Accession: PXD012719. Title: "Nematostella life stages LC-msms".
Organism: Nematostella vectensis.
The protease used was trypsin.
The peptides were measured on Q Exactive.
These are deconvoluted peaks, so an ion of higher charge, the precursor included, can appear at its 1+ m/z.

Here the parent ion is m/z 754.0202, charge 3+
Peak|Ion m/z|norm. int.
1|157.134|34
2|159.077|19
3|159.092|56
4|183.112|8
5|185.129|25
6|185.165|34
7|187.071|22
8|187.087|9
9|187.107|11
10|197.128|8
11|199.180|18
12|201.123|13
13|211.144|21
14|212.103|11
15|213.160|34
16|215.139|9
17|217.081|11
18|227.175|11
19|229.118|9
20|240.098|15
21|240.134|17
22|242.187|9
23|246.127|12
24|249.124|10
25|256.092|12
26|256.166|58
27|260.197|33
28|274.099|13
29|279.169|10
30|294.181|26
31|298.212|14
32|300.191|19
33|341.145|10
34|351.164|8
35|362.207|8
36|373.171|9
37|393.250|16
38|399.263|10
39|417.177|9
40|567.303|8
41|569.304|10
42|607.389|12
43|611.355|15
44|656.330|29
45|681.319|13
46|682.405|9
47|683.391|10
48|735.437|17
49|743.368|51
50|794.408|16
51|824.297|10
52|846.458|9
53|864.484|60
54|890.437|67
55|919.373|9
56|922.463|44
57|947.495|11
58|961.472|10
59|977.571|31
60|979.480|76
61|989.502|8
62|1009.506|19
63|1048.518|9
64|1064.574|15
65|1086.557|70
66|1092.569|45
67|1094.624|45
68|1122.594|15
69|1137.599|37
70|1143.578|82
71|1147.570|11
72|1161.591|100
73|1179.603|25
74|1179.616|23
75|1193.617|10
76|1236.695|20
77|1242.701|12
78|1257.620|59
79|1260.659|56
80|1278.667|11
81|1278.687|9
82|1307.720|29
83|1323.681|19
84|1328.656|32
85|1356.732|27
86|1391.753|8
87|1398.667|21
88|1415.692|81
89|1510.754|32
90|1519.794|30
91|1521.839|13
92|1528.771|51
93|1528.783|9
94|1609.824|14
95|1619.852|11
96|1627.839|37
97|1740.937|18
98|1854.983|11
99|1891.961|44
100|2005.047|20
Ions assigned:
294.18 → y2 +FK
393.25 → y3 +V
197.13 → y3^2+
607.39 → y5 +TL
735.44 → y6 +Q
864.48 → y7 +E
977.57 → y8 +I
1137.60 → y9 +C[+57.0215]
569.30 → y9^2+
1323.68 → y10 +W
187.07 → b2 +GE
824.30 → b7
919.37 → b8-H2O
159.08 → a2
159.09 → imm. W
Best match: GETDEEYIWC[+57.0215]IEQTLVFK (firm, 99%)
Modified residues: carbamidomethylation on C10 | Monoisotopic mass: 2259.0406 Da | Share of listed intensity explained: 15% | Backbone bonds with an ion: 10 of 17 | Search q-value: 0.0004 | Protein match: Adenosylhomocysteinase (NEMVEDRAFT_v1g234207, A7RME1) | Location: 106-123